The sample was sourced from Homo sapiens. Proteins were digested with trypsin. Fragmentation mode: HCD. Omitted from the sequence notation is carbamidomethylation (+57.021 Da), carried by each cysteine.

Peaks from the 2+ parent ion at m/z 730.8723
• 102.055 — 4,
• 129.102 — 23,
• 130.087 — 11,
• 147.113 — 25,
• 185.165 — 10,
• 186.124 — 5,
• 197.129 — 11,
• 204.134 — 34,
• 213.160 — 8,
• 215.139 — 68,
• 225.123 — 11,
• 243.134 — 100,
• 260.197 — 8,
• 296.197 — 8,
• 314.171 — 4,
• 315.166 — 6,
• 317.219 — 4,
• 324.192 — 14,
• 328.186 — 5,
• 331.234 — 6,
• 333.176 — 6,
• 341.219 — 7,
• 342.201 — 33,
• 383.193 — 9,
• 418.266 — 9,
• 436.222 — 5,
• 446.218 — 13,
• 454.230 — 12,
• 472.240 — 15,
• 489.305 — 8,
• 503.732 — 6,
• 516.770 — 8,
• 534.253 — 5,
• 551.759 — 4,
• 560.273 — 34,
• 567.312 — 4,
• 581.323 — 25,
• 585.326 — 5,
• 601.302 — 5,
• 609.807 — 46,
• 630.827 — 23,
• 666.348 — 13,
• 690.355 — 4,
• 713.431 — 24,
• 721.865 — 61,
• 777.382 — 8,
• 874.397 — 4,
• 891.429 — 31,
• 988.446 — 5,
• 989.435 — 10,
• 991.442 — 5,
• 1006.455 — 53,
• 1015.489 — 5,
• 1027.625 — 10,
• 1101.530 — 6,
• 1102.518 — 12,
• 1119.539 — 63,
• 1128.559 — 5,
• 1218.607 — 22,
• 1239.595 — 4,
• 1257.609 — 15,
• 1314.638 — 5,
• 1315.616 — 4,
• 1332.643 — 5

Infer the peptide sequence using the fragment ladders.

The precursor at m/z 730.8723 with charge 2+ has a neutral mass of 1459.730 Da.

From the C-terminus, the y series, with water plus one proton (19.018) as its origin:
y1 147.113: +128.095 = K
y2 204.134: +57.021 = G
y3 333.176: +129.042 = E
y5 534.253: +201.077 = a mass that would fit N + S
y6 690.355: +156.102 = R
y7 777.382: +87.027 = S
y8 891.429: +114.047 = N
y9 1006.455: +115.026 = D
y10 1119.539: +113.084 = L/I
y11 1218.607: +99.068 = V
What is left from the last y ion to MH+: 242.13 = a mass that would fit E + L/I, or K + N

Start at 1.007 (a proton) and follow the b series from the N-terminus:
b2 243.134: +242.127 = a mass that would fit E + L/I, or K + N
b3 342.201: +99.067 = V
b 1128.559: +786.358 = a stretch of undetermined residues
b 1257.609: +129.050 = E
b 1314.638: +57.029 = G
Last b ion to whole peptide (MH+, less water): 128.09 = K

The steps fix [242.127]VLDNSR[201.077]EGK, where a mass stands for residues that they leave open. Read L as L or I.

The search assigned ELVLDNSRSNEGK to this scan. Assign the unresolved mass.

242.127 = EL (calculated 242.127)
201.077 = SN (calculated 201.075)
Calculated mass 1459.727 Da; observed 1459.730 Da.

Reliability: very high, 99%
Identified fragments:
* 147.113 = y1
* 204.134 = y2
* 333.176 = y3
* 534.253 = y5
* 690.355 = y6
* 777.382 = y7
* 891.429 = y8
* 446.218 = y8^2
* 1006.455 = y9
* 503.732 = y9^2
* 1119.539 = y10
* 560.273 = y10^2
* 1218.607 = y11
* 609.807 = y11^2
* 666.348 = y12^2
* 243.134 = b2
* 342.201 = b3
* 1128.559 = b10
* 1257.609 = b11
* 1314.638 = b12
* 129.102 = y1-H2O
* 130.087 = y1-NH3
* 186.124 = y2-H2O
* 315.166 = y3-H2O
* 874.397 = y8-NH3
* 988.446 = y9-H2O
* 989.435 = y9-NH3
* 1101.530 = y10-H2O
* 1102.518 = y10-NH3
* 551.759 = y10-NH3^2
* 225.123 = b2-H2O
* 324.192 = b3-H2O
* 1239.595 = b11-H2O
* 102.055 = a1
* 215.139 = a2
* 721.865 = p-H2O^2
* 185.165 = internal-LV-CO
* 213.160 = internal-LV
* 328.186 = internal-VLD